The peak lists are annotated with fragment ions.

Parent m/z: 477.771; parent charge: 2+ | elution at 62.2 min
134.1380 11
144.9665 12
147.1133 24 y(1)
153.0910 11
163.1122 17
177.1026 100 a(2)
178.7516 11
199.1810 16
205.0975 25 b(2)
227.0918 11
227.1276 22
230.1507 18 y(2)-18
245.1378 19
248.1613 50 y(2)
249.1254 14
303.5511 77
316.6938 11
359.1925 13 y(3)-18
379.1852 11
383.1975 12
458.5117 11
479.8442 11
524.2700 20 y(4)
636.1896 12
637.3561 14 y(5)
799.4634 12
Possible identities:
#1 GFLLFETK (confident, 99%)
Formula: C47H71N9O12; Theoretical neutral mass: 953.5222 Da; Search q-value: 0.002; Observed mass: 953.527 Da

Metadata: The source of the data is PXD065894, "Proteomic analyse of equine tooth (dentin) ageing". The sample is from Equus caballus. The sample: material: dentin. Proteolytic enzyme: trypsin. Instrument for these spectra: Q Exactive HF.